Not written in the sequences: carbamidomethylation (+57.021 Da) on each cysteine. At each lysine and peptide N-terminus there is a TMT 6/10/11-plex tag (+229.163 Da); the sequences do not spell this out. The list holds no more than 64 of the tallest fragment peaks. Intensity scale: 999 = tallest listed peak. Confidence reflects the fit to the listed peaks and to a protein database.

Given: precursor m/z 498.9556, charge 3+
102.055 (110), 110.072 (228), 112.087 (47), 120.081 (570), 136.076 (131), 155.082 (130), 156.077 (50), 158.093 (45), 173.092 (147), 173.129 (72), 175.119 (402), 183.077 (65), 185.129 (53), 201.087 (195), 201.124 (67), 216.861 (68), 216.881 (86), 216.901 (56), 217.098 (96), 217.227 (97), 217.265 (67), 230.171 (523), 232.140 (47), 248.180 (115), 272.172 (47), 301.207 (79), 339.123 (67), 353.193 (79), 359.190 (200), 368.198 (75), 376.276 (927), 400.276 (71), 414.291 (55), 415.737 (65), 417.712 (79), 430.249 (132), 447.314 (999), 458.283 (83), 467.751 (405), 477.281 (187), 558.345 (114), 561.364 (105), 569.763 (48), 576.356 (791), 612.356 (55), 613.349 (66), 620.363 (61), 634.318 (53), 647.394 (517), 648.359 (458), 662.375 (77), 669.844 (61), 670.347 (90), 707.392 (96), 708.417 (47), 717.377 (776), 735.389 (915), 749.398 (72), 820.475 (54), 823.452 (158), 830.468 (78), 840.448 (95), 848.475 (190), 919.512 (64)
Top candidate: EAAFSLAEAK (very likely, 90%)
Elemental formula: C62[13C]8H113N13[15N]2O20; Error: -3.1 ppm; Share of listed intensity explained: 66%; Backbone bonds with an ion: 7 of 9; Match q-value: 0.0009; From protein: V-type proton ATPase subunit D (Atp6v1d, A0A8I6A161); Organism: Rattus norvegicus; Observed mass: 1493.845 Da; Order not shown by the fragments: E1-A2, A3-F4
Ion assignments: 376.276 = y1; 447.314 = y2; 576.356 = y3; 647.394 = y4; 430.249 = b2; 648.359 = b4; 735.389 = b5; 848.475 = b6; 919.512 = b7; 558.345 = y3-H2O; 717.377 = b5-H2O; 830.468 = b6-H2O; 620.363 = a4; 707.392 = a5; 820.475 = a6; 173.092 = internal AE-CO; 173.129 = internal SL-CO; 183.077 = internal AE-H2O; 185.129 = internal LA; 201.087 = internal AE; 201.124 = internal SL; 102.055 = imm(E); 120.081 = imm(F); 230.171 = whole tag

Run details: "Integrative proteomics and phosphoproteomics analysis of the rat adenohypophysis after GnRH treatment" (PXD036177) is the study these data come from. The sample was prepared from Rattus norvegicus. Sample details: material: adenohypophysis; multiplexed conditions: negative control and GnRH (gonadorelin) treated. The peptides result from digestion with trypsin. Fragmentation was carried out by HCD, with Q Exactive HF as the instrument.